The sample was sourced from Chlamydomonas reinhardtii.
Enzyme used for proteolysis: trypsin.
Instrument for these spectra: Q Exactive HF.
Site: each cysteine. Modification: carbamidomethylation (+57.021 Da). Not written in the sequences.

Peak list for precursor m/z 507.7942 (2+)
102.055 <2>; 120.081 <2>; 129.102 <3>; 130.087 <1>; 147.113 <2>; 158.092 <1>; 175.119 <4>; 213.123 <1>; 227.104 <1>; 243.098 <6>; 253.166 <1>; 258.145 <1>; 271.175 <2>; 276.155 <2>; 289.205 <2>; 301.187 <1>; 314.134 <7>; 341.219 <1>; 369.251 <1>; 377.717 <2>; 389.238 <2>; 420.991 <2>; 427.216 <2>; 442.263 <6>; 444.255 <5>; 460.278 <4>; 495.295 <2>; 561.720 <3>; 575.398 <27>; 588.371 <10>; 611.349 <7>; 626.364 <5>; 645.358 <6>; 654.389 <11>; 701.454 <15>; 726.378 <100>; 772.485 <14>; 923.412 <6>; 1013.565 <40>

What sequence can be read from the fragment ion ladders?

The precursor at m/z 507.7942 with charge 2+ has a neutral mass of 1013.574 Da.

For the y series, read from the C-terminus and start from water plus a proton (19.018):
y1 147.113: +128.095 = K
y2 276.155: +129.042 = E
y3 389.238: +113.083 = L/I
y4 460.278: +71.040 = A
y5 588.371: +128.093 = K
y6 701.454: +113.083 = L/I
y7 772.485: +71.031 = A
MH+ exceeds the last y ion by 242.10, corresponding to perhaps N + Q (order unknown)

The b-ion series, read from the N-terminus, with a start of 1.007 (one proton):
b2 243.098: +242.091 = perhaps N + Q (order unknown)
b3 314.134: +71.036 = A
b4 427.216: +113.082 = L/I

So far the sequence reads (242.091 Da)ALKALEK, with masses in place of the unread parts. I and L are not distinguished.

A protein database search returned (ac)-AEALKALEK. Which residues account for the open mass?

242.091 = (ac)-AE (calculated 242.090)
Peptide mass: 1013.576 Da (calculated).

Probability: 99%
Explained peaks: immonium E 102.06 | y(1)-H2O 129.10 | y(1)-NH3 130.09 | y(1) 147.11 | b(2) 243.10 | y(2)-H2O 258.15 | y(2) 276.16 | b(3) 314.13 | y(3) 389.24 | b(4) 427.22 | y(4)-H2O 442.26 | y(4) 460.28 | y(5) 588.37 | y(6) 701.45 | y(7) 772.49